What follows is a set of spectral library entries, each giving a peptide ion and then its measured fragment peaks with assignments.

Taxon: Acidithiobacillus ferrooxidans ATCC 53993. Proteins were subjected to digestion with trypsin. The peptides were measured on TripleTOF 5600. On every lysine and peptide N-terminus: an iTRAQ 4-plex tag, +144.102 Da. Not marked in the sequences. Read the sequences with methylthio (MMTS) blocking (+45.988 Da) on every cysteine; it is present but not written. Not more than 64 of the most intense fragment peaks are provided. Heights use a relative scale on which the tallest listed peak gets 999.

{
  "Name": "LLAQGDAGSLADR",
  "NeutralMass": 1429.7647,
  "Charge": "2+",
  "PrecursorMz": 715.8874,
  "data": [[110.072, 193], [145.108, 257], [175.115, 277], [212.105, 75], [230.201, 132, "a1"], [258.184, 360], [273.159, 70], [291.214, 82], [311.150, 99], [324.133, 83], [329.177, 87], [367.161, 82], [371.274, 342, "b2"], [372.254, 87], [398.237, 82], [409.121, 70], [416.237, 87], [418.316, 75], [437.209, 100], [442.315, 389, "b3"], [459.339, 70], [462.212, 71], [474.247, 83], [481.143, 82], [486.273, 87], [497.250, 87], [516.180, 70], [517.272, 75], [543.332, 83], [558.264, 116], [570.357, 91], [571.361, 120], [587.329, 87], [594.209, 71], [615.259, 82], [618.328, 104, "y6"], [662.371, 148], [669.329, 120], [672.347, 186, "y7-NH3"], [689.362, 551, "y7"], [714.196, 87], [742.415, 245, "b6"], [773.383, 99], [804.399, 99, "y8"], [844.446, 83], [861.412, 494, "y9"], [873.425, 99], [940.474, 72, "b9-NH3"], [942.587, 153], [957.531, 132, "b9"], [972.453, 214, "y10-NH3"], [989.464, 545, "y10"], [1001.455, 82], [1014.538, 87], [1029.644, 87], [1060.508, 652, "y11"], [1079.637, 79], [1173.602, 620, "y12"], [1201.559, 97], [1213.590, 82], [1268.676, 82], [1286.692, 634], [1430.776, 999, "precursor"], [1440.643, 77]]
}
P(correct): 99%